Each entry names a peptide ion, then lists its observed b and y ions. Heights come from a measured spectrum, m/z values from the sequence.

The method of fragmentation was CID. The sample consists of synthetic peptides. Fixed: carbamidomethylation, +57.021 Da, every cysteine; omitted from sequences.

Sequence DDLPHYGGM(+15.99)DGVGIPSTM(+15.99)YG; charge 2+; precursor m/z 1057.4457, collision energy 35
344.145	1	b3
386.138	1	y3
441.198	1	b4
487.186	2	y4
559.216	1	b10²⁺
574.218	1	y5
578.257	1	b5
637.261	1	b12²⁺
665.772	1	b13²⁺
671.271	76	y6
722.314	1	b14²⁺
741.320	1	b6
770.840	1	b15²⁺
784.355	2	y7
798.342	1	b7
814.357	1	b16²⁺
837.350	1	y16²⁺
841.376	7	y8
855.363	1	b8
864.880	1	b17²⁺
885.877	4	y17²⁺
938.398	5	b18²⁺
940.444	1	y9
942.419	3	y18²⁺
997.466	3	y10
999.932	2	y19²⁺
1002.399	2	b9
1019.930	6	b19²⁺
1112.493	1	y11
1117.426	4	b10
1174.447	1	b11
1259.528	1	y12
1273.515	17	b12
1316.550	1	y13
1330.537	3	b13
1373.571	1	y14
1443.621	100	b14
1536.635	1	y15
1540.674	1	b15
1627.706	2	b16
1673.693	1	y16
1728.753	2	b17
1770.746	1	y17
1875.789	1	b18

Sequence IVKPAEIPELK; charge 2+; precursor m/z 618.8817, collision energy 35
213.160	2	b2
255.176	1	b5²⁺
260.197	6	y2
300.192	1	y5²⁺
341.255	3	b3
376.239	2	b7²⁺
389.239	1	y3
400.232	1	y7²⁺
424.766	1	b8²⁺
438.307	1	b4
448.758	2	y8²⁺
486.292	8	y4
489.287	1	b9²⁺
509.345	1	b5
512.805	65	y9²⁺
562.340	3	y10²⁺
599.376	6	y5
638.387	3	b6
728.419	2	y6
751.471	6	b7
799.456	2	y7
848.524	1	b8
896.509	100	y8
977.567	9	b9
1024.604	8	y9
1090.651	2	b10
1123.672	1	y10

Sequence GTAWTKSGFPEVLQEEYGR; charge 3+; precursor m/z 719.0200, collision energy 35
230.114	1	b3
232.140	5	y2
323.171	2	b6²⁺
327.148	2	y5²⁺
391.177	8	y6²⁺
395.198	20	b8²⁺
395.204	20	y3
416.193	8	b4
447.719	14	y7²⁺
468.732	7	b9²⁺
497.254	10	y8²⁺
517.241	10	b5
517.259	10	b10²⁺
524.246	31	y4
581.780	9	b11²⁺
610.301	100	y10²⁺
631.314	61	b12²⁺
645.336	19	b6
653.289	65	y5
683.836	35	y11²⁺
687.856	83	b13²⁺
712.346	24	y12²⁺
732.367	14	b7
751.886	31	b14²⁺
755.862	13	y13²⁺
781.348	76	y6
789.389	7	b8
816.407	26	b15²⁺
870.434	27	y15²⁺
880.928	34	b16²⁺
894.432	54	y7
936.457	86	b9
962.460	42	b17²⁺
963.473	42	y16²⁺
990.971	13	b18²⁺
993.500	13	y8
998.992	11	y17²⁺
1033.510	6	b10
1049.516	4	y18²⁺
1122.543	3	y9
1162.553	8	b11
1219.595	7	y10
1261.621	12	b12
1366.664	1	y11
1374.705	4	b13
1502.764	1	b14
1631.806	1	b15

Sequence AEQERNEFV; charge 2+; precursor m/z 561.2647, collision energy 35
201.087	3	b2
265.155	13	y2
329.146	2	b3
332.674	1	y5²⁺
364.670	1	b6²⁺
394.197	2	y3
397.196	1	y6²⁺
429.191	8	b7²⁺
458.188	3	b4
461.225	12	y7²⁺
502.725	100	b8²⁺
508.240	2	y4
525.746	1	y8²⁺
614.289	5	b5
664.341	4	y5
728.332	3	b6
793.384	5	y6
857.375	26	b7
921.442	6	y7
1004.443	8	b8
1050.485	1	y8

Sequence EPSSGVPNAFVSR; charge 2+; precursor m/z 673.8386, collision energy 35
227.103	1	b2
262.151	3	y2
314.135	1	b3
347.188	1	y6²⁺
361.219	3	y3
395.714	1	y7²⁺
401.167	1	b4
445.248	1	y8²⁺
458.188	1	b5
473.759	1	y9²⁺
508.288	5	y4
517.275	1	y10²⁺
557.257	5	b6
560.791	2	y11²⁺
579.325	2	y5
609.317	1	y12²⁺
654.309	1	b7
693.368	1	y6
768.352	1	b8
790.421	100	y7
839.389	1	b9
889.489	3	y8
946.510	4	y9
986.458	1	b10
1033.542	1	y10
1085.526	1	b11
1120.575	1	y11
1172.558	1	b12
1217.627	1	y12

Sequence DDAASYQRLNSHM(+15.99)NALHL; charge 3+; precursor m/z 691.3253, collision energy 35
227.145	1	y4²⁺
231.061	11	b2
269.161	13	y2
284.166	2	y5²⁺
302.098	16	b3
373.135	10	b4
382.245	3	y3
426.213	6	y7²⁺
453.282	6	y4
454.199	5	b8²⁺
460.167	9	b5
469.729	5	y8²⁺
510.741	7	b9²⁺
526.751	8	y9²⁺
567.325	27	y5
567.762	27	b10²⁺
583.293	13	y10²⁺
611.278	23	b11²⁺
623.231	13	b6
661.343	26	y11²⁺
679.808	33	b12²⁺
714.360	10	y6
725.373	16	y12²⁺
751.289	5	b7
753.326	15	b13²⁺
806.904	43	y13²⁺
810.347	14	b14²⁺
845.866	24	b15²⁺
850.420	90	y14²⁺
851.419	19	y7
885.939	60	y15²⁺
902.408	100	b16²⁺
907.390	15	b8
921.457	25	y16²⁺
938.451	10	y8
970.937	20	b17²⁺
978.971	3	y17²⁺
1020.474	7	b9
1052.494	4	y9
1134.517	6	b10
1165.578	1	y10
1221.549	2	b11
1358.608	1	b12

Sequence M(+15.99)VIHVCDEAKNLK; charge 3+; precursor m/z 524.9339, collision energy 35
147.113	1	y1
247.111	6	b2
249.131	1	b4²⁺
260.197	2	y2
287.190	10	y5²⁺
298.665	1	b5²⁺
351.711	12	y6²⁺
360.195	8	b3
374.240	4	y3
378.680	1	b6²⁺
409.224	2	y7²⁺
436.194	3	b7²⁺
489.240	15	y8²⁺
500.715	2	b8²⁺
502.335	5	y4
536.234	1	b9²⁺
538.774	9	y9²⁺
573.372	6	y5
596.323	3	b5
600.281	1	b10²⁺
607.303	36	y10²⁺
657.302	3	b11²⁺
663.845	100	y11²⁺
702.414	4	y6
713.380	15	y12²⁺
713.844	15	b12²⁺
756.353	2	b6
817.441	5	y7
871.380	10	b7
977.472	4	y8
1000.423	3	b8
1071.460	2	b9
1076.541	3	y9
1199.555	1	b10
1213.599	1	y10